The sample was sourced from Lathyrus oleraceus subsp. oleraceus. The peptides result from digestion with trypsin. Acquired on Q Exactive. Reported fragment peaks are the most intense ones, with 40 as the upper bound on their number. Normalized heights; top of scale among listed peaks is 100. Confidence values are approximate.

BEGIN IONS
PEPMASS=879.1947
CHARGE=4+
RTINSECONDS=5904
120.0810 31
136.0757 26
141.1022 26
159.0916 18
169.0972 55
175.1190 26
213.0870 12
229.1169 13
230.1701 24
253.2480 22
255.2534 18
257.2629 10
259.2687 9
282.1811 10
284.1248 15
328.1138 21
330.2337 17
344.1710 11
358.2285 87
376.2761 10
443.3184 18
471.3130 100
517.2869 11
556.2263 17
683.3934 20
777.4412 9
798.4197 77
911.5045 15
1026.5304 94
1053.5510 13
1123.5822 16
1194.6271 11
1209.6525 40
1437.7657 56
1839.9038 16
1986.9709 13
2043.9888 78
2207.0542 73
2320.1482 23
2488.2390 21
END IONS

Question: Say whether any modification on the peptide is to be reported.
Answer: Yes, record a TMT 6/10/11-plex tag on the N-terminus.

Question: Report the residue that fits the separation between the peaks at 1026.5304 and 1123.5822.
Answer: The gap comes to 97.0518. The residue that fits is proline (P), residue mass 97.0528.

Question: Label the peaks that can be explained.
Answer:
mz,ion
175.12,y1
517.29,y4
777.44,y6
1053.55,y8
1209.65,y9
1437.77,y11
1839.90,y15
1986.97,y16
2043.99,y17
2207.05,y18
2320.15,y19
2488.24,y21
358.23,b1
471.31,b2
683.39,b4
798.42,b5
911.50,b6
1026.53,b7
1123.58,b8
1194.63,b9
344.17,y2-NH3
330.23,a1
443.32,a2
141.10,internal PA-CO
169.10,internal PA
213.09,internal PD
229.12,internal DL
282.18,internal PAL
284.12,internal DPA
328.11,internal PDD
556.23,internal PDDLD
120.08,immonium F
136.08,immonium Y
159.09,immonium W
230.17,intact tag

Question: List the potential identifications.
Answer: (tmt)-QIPDDLDPALYGFSEADLDREFFLGVWR (confident, 99%)

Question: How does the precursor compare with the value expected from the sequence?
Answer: Calculated m/z 879.1937 implies an error of +1.2 ppm.